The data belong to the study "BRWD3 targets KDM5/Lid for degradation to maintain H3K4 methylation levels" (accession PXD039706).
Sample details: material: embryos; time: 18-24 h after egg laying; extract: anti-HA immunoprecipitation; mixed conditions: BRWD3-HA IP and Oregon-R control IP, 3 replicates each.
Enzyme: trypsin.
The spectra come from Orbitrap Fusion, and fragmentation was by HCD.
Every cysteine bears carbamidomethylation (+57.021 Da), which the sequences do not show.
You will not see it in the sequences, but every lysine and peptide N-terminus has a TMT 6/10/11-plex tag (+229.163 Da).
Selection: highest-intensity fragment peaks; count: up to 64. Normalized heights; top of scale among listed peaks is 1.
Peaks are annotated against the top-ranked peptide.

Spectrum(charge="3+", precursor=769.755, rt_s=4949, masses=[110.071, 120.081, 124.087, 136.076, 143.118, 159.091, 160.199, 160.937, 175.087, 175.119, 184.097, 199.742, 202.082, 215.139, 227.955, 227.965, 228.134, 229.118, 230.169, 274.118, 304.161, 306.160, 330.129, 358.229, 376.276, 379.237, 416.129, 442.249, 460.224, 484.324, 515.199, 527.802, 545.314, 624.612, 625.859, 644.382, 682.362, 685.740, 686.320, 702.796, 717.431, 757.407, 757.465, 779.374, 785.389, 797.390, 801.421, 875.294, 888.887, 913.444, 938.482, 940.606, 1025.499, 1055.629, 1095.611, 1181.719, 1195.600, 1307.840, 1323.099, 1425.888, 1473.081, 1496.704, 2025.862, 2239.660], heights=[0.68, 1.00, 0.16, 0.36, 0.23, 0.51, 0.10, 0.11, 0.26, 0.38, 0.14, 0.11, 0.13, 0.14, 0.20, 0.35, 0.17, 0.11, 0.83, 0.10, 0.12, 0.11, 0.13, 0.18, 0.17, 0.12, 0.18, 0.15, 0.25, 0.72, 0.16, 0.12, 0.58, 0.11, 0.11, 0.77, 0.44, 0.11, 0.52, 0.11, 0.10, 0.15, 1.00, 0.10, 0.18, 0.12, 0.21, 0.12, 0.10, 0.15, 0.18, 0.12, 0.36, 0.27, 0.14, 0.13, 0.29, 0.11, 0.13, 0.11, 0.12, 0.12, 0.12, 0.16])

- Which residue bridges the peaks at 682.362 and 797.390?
  The two peaks differ by 115.028; this matches aspartate (D), residue mass 115.027.

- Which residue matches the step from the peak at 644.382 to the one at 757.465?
  The gap equals 113.083 and corresponds to leucine or isoleucine (L/I), which has a residue mass of 113.084.

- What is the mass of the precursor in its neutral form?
  Result 2306.243 Da; calc: (m/z − 1.00728) × 3.

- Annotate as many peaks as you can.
  y1: 175.12
y2: 304.16
y5: 682.36
y6: 797.39
y8: 1025.50
y10: 1195.60
b3: 545.31
b4: 644.38
b5: 757.47
y6-H2O: 779.37
imm H: 110.07
tag ion: 230.17

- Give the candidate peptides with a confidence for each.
  * TVDVLINGAGILDDHQIER (prob. 0.98)

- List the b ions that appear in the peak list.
  b3, b4 and b5.